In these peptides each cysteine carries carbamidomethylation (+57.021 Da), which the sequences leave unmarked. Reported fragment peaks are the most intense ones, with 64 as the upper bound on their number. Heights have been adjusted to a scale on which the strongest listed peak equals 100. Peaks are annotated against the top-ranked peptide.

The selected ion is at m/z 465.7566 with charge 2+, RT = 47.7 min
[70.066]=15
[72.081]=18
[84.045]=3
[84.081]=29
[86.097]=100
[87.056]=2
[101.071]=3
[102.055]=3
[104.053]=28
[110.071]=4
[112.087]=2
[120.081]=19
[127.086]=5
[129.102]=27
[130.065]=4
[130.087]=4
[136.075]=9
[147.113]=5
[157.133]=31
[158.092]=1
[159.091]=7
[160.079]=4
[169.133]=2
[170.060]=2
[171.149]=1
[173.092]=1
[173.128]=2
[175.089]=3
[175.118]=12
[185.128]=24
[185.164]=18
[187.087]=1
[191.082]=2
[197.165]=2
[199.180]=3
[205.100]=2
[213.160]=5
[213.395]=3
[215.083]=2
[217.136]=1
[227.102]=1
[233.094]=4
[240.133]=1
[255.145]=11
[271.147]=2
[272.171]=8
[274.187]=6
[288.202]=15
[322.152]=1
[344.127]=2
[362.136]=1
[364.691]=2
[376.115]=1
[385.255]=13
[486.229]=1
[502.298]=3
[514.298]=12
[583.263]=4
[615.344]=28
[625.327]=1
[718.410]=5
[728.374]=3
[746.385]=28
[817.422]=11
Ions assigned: 175.12 y1, 272.17 y2, 385.26 y3, 514.30 y4, 615.34 y5, 746.39 y6, 817.42 y7, 185.13 b2, 158.09 y1-NH3, 255.15 y2-NH3, 728.37 y6-H2O, 364.69 y6-H2O++, 157.13 a2, 205.10 int MT-CO, 215.08 int MT-H2O, 233.09 int MT, 344.13 int MTE-H2O, 362.14 int MTE, 70.07 immonium P, 84.05 immonium E-H2O, 86.10 immonium L/I, 102.06 immonium E, 104.05 immonium M, 112.09 immonium R-NH3
Top candidate: LAMTELPR
Assignment confidence: 0.99
Competing matches: none close
Modified residues: none
Formula: C40H71N11O12S
Calculated monoisotopic mass: 929.5004 Da
Backbone bonds with an ion: 7 of 7
Protein: Rho GTPase activating protein (DPMN_032732, A0A9D4RJ70)
Protein positions: 316-323
Precursor neutral mass: 929.499 Da

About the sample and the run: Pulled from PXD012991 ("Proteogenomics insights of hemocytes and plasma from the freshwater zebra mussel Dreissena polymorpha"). In terms of species, the sample is from Dreissena polymorpha. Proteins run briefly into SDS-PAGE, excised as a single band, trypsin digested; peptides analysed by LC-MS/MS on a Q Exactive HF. Peptides were generated by digestion with trypsin.